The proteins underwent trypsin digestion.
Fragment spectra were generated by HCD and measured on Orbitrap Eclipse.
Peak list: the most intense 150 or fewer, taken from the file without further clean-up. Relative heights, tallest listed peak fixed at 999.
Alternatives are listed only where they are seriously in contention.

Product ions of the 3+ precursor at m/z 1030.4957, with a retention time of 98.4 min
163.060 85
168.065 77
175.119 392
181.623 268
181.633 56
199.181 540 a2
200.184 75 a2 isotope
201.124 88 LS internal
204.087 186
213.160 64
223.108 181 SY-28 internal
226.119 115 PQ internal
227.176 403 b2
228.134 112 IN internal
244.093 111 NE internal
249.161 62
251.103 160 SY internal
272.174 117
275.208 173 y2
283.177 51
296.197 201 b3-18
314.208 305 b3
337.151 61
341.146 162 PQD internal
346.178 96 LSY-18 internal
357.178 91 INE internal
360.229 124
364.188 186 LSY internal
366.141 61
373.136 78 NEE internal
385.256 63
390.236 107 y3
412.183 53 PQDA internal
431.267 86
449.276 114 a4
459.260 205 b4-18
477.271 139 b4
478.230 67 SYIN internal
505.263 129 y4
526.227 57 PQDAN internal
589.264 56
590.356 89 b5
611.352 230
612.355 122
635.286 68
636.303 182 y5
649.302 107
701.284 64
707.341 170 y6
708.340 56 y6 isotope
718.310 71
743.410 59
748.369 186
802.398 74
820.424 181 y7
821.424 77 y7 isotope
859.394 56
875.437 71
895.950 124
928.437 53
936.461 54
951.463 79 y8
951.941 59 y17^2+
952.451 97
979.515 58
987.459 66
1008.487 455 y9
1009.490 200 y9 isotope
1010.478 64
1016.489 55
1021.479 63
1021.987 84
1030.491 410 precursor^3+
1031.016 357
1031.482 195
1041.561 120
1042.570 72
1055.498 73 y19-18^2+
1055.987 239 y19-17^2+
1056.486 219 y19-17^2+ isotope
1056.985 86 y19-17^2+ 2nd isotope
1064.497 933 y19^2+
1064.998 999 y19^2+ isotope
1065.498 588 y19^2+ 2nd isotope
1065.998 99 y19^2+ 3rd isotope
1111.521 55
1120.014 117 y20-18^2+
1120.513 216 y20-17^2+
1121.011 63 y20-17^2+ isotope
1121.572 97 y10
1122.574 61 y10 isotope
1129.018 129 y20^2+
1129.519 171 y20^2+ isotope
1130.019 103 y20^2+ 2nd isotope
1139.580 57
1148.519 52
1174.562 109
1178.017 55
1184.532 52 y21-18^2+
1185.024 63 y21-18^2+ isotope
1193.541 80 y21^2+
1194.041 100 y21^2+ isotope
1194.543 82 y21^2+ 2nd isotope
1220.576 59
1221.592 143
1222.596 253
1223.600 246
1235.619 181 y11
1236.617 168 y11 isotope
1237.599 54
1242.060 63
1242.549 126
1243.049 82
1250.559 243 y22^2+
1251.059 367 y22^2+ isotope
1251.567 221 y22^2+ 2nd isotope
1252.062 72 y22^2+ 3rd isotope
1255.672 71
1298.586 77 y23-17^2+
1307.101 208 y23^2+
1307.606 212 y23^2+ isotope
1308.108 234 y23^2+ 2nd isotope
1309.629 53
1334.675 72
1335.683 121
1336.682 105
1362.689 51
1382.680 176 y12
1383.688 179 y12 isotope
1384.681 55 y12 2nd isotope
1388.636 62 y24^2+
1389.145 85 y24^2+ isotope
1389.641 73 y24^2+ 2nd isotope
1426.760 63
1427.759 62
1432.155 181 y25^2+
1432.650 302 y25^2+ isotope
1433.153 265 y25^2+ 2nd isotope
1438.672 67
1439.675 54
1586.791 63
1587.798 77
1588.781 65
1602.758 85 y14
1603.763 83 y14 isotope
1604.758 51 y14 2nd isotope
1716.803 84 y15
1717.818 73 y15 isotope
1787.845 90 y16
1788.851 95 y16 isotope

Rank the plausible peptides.
LLSYINEEPQDANGYFNLGMLAMDDKK - almost certain, 99%